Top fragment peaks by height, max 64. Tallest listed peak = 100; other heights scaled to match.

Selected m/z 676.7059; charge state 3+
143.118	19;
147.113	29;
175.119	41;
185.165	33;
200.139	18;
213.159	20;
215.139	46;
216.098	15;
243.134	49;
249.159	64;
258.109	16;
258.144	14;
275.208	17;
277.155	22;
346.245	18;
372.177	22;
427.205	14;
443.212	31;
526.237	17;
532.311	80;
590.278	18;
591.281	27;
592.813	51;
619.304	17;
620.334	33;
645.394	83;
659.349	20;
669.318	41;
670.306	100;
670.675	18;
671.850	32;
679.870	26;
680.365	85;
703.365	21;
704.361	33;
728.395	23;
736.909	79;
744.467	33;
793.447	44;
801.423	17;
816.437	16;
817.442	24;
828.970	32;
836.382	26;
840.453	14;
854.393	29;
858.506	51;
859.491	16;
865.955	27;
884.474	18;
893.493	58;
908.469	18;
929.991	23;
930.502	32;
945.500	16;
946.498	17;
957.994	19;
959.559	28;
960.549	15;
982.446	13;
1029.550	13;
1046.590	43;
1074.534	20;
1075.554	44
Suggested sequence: LEEAILGSIGARQEMVRR (90%)
Modified residues: none | Formula: C85H150N28O27S | Monoisotopic mass: 2027.0946 Da | Cleavages seen: 6 of 17 | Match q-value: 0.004 | Taxon: Mus musculus
Annotation:
175.119,y1
215.139,a2
243.134,b2
258.144,int. LGS
372.177,b3
443.212,b4
671.850,y12-NH3²⁺
680.365,y12²⁺
728.395,y13-NH3²⁺
736.909,y13²⁺
793.447,y14²⁺
828.970,y15²⁺
840.453,b16-H2O²⁺
884.474,y16-H2O²⁺
893.493,y16²⁺

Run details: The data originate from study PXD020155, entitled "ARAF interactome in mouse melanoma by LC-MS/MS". Taxonomy: Mus musculus. Experimental condition: strain: NRAS-mutated mouse melanoma cells; material: cultured melanoma cells; medium: HAM F-12 with 10% fetal bovine serum; extract: anti-ARAF immunoprecipitation, on-bead tryptic digest. Proteolytic enzyme: trypsin. Note that the data were acquired on Q Exactive HF-X with HCD fragmentation.